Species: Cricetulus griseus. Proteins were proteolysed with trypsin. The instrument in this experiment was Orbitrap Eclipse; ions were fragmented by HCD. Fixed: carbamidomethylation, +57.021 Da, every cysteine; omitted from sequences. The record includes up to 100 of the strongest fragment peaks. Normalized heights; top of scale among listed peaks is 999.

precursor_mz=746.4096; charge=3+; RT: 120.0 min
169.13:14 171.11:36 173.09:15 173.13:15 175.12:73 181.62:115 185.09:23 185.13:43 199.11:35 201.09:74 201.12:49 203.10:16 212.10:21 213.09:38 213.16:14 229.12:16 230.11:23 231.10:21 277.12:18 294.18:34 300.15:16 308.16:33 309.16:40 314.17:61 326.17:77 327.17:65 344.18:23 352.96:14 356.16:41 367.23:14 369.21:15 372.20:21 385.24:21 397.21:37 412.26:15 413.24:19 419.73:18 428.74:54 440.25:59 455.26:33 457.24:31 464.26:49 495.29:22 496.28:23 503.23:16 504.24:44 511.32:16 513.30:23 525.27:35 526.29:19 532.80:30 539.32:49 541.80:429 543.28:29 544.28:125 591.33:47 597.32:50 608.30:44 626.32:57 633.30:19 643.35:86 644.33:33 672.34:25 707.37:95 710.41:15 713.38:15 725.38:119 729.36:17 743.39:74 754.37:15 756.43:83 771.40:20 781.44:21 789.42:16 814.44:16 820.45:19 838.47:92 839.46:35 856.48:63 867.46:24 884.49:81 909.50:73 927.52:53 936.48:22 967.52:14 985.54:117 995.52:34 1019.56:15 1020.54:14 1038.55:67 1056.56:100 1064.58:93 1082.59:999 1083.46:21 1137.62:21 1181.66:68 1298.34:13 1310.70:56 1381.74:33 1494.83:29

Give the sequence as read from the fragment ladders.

For the precursor at m/z 746.4096 in charge state 3+, the neutral mass is 2236.207 Da.

Starting from water plus a proton (19.018), the y series reads from the C-terminus:
y2 294.18: +275.16 = perhaps F + K (order unknown)
y3 457.24: +163.06 = Y
y4 544.28: +87.04 = S
y5 643.35: +99.07 = V
y6 756.43: +113.08 = L/I
y7 884.49: +128.06 = Q
y8 985.54: +101.05 = T
y9 1082.59: +97.05 = P
y10 1181.66: +99.07 = V
y11 1310.70: +129.04 = E
y12 1381.74: +71.04 = A
y13 1494.83: +113.09 = L/I
What is left from the last y ion to MH+: 742.38 = a gap, left open

b ladder, read from the N-terminal end, beginning with a proton (1.007):
b2 231.10: +230.09 = perhaps E + T, or M + V (order unknown)
b3 344.18: +113.08 = L/I
b5 543.28: +199.10 = perhaps A + Q (order unknown)
b6 644.33: +101.05 = T
b7 743.39: +99.06 = V
b8 856.48: +113.09 = L/I
b9 927.52: +71.04 = A
b10 1056.56: +129.04 = E

Combined: [230.09]L[199.10]TVLAEVPTQLVSY[275.16]. These steps give only the mass of each gap. L = Leu or Ile.

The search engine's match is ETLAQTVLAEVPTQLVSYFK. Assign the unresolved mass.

The gap of 230.09 is ET, calculated 230.090.
The gap of 199.10 is AQ, calculated 199.096.
The gap of 275.16 is FK, calculated 275.163.
Its calculated mass is 2236.199 Da, and the precursor gives 2236.207.

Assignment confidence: confident
Annotation: 171.11 -> int PT-CO | 173.09 -> int AE-CO | 173.13 -> int TV-CO | 185.13 -> int LA | 199.11 -> int PT | 201.09 -> int AE | 201.12 -> int TV | 203.10 -> a_2 | 212.10 -> int QT-H2O | 213.09 -> b_2-H2O | 213.16 -> int VL | 229.12 -> int EV | 230.11 -> int QT | 231.10 -> b_2 | 294.18 -> y_2 | 300.15 -> int AEV | 309.16 -> int PTQ-H2O | 314.17 -> int LAE | 326.17 -> b_3-H2O | 327.17 -> int PTQ | 344.18 -> b_3 | 385.24 -> int TVLA | 397.21 -> b_4-H2O | 413.24 -> int VLAE | 440.25 -> int PTQL | 457.24 -> y_3 | 525.27 -> b_5-H2O | 532.80 -> y_9-H2O 2+ | 539.32 -> int PTQLV | 541.80 -> y_9 2+ | 543.28 -> b_5 | 544.28 -> y_4 | 591.33 -> y_10 2+ | 626.32 -> b_6-H2O | 643.35 -> y_5 | 644.33 -> b_6 | 725.38 -> b_7-H2O | 743.39 -> b_7 | 756.43 -> y_6 | 838.47 -> b_8-H2O | 856.48 -> b_8 | 867.46 -> y_7-NH3 | 884.49 -> y_7 | 909.50 -> b_9-H2O | 927.52 -> b_9 | 967.52 -> y_8-H2O | 985.54 -> y_8 | 1038.55 -> b_10-H2O | 1056.56 -> b_10 | 1064.58 -> y_9-H2O | 1082.59 -> y_9 | 1137.62 -> b_11-H2O | 1181.66 -> y_10 | 1310.70 -> y_11 | 1381.74 -> y_12 | 1494.83 -> y_13